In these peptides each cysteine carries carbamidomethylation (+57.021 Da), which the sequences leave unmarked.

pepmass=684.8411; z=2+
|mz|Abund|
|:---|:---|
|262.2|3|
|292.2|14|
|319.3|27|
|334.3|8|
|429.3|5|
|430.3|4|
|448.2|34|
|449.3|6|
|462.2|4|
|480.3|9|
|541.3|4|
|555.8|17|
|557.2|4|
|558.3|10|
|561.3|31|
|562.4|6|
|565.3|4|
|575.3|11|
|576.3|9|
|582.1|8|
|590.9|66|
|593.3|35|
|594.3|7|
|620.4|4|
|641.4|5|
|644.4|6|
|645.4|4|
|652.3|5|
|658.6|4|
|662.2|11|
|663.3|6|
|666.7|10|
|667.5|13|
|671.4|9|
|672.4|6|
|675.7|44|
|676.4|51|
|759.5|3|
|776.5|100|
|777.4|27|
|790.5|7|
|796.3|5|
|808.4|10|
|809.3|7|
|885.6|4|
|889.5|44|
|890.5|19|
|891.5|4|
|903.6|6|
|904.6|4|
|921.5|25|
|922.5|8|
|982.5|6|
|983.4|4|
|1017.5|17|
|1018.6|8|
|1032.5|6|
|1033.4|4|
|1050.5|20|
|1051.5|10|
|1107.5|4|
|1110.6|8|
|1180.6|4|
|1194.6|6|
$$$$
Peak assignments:
y2+: 262.2
y3+: 319.3
y4+: 448.2
y5+: 561.3
y7+: 776.5
y8+: 889.5
y9+: 1017.5
y10+: 1180.6
y10++: 590.9
y11++: 641.4
b4+: 480.3
b5+: 593.3
b7+: 808.4
b8+: 921.5
b9+: 1050.5
b10+: 1107.5
b11+: 1194.6
y6-H2O+: 671.4
y10-H2O++: 582.1
b3-H2O+: 334.3
b4-H2O+: 462.2
b5-H2O+: 575.3
b6-H2O+: 662.2
b7-H2O+: 790.5
b9-H2O+: 1032.5
a5+: 565.3
a6+: 652.3
p-H2O++: 675.7
y4+ isotope: 449.3
y5+ isotope: 562.4
b5+ isotope: 594.3
y7+ isotope: 777.4
y8+ isotope: 890.5
b8+ isotope: 922.5
y9+ isotope: 1018.6
b9+ isotope: 1051.5
Potential peptides:
#1 STYQLSQIEGSR, probability 0.99
Explained intensity: 74%

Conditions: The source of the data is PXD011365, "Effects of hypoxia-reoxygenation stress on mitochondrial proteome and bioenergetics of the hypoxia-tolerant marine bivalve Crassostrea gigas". organism=Magallana gigas. Sample conditions: material: gill mitochondria; extract: phosphoprotein-enriched mitochondrial proteins. Protein cleavage by trypsin. MS2 resolution: low (0.5 m/z tolerance).